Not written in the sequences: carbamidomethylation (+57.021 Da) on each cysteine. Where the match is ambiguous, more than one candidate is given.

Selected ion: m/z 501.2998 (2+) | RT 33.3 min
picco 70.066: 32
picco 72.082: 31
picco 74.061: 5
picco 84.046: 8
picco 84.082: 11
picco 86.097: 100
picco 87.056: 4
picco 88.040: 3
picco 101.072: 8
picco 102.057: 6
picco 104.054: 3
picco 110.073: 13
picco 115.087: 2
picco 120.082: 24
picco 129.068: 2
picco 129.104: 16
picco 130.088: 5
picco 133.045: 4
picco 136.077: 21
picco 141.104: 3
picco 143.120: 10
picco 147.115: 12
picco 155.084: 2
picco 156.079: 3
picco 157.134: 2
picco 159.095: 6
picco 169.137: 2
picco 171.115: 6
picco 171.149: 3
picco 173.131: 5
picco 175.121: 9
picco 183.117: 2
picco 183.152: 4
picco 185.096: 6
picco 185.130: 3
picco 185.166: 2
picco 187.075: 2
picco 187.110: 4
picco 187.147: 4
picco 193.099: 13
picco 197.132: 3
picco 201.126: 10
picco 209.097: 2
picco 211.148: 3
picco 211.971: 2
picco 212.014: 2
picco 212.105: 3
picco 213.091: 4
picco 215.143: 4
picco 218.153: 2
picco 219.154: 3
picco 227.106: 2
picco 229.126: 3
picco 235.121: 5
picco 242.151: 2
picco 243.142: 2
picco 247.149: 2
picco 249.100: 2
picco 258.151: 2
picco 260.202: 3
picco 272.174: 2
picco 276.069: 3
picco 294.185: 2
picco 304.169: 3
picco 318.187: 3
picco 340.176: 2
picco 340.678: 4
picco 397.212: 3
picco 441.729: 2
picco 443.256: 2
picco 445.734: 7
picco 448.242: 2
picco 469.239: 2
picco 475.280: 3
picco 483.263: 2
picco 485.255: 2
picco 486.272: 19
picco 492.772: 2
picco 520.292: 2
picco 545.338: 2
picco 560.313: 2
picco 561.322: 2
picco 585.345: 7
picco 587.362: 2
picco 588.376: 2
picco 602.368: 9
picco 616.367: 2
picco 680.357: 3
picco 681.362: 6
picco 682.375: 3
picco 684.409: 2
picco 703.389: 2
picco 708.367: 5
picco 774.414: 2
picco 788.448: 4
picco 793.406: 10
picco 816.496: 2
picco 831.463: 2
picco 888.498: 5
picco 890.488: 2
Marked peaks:
ion	m/z
y1	147.115
y4	486.272
y5	585.345
y6	684.409
y7	831.463
y8	888.498
b2	171.115
b3	318.187
y1-18	129.104
y1-17	130.088
y2-17	258.151
y4-17	469.239
y4-17^2	235.121
a2	143.120
precursor-17^2	492.772
internal-VP-28	169.137
internal-VP	197.132
internal-PN	212.105
internal-FV-28	219.154
internal-FV	247.149
internal-GFV	304.169
Imm-P	70.066
Imm-V	72.082
Imm-Q-17	84.046
Imm-K-17	84.082
Imm-L/I	86.097
Imm-N	87.056
Imm-Q	101.072
Imm-F	120.082
First choice: IGFVVPNQK (fairly high)
Modifications: none; Molecular formula: C47H76N12O12; Calculated mass: 1000.5706 Da; Species: Homo sapiens; Precursor neutral mass: 1000.585 Da; Peptide ends: one end was not made by the enzyme; Order taken from the database: P6-Q8

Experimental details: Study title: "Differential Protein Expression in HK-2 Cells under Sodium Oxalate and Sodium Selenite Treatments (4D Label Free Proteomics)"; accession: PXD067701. Organism of origin: Homo sapiens. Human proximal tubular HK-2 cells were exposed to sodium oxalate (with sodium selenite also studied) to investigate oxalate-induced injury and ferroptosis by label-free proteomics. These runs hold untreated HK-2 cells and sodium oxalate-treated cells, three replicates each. Experimental condition: strain: HK-2; material: cells. The peptides come from proteins digested with trypsin. Acquired on Q Exactive with HCD.